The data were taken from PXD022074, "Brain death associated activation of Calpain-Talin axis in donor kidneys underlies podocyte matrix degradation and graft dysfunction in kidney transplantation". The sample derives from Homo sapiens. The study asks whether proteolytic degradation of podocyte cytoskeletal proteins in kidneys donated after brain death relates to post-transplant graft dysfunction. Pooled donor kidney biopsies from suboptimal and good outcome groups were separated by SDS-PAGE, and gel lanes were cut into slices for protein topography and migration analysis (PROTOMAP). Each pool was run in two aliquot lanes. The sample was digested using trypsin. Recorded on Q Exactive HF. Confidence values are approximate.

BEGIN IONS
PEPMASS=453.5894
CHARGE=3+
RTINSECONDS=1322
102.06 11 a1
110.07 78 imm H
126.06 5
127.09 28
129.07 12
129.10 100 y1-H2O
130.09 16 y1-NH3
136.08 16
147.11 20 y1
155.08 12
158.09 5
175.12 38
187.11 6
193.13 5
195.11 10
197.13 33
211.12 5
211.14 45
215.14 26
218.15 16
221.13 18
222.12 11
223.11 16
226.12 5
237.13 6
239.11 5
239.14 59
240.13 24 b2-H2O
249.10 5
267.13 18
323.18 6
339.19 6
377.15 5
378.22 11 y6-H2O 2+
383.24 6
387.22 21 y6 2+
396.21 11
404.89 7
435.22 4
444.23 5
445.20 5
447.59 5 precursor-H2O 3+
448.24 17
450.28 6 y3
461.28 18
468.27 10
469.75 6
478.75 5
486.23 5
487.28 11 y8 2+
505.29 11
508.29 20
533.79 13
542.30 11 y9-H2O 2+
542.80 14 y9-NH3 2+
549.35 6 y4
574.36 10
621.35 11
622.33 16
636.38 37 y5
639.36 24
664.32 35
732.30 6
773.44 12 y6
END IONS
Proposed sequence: EKQTVHSVFRK, 99%
Calculated monoisotopic mass: 1357.7466 Da
Intensity explained: 37%
Cleavages seen: 6 of 10
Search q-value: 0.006
Observed mass: 1357.746 Da
Order not shown by the fragments: E1-Q3, T4-V5, F9-R10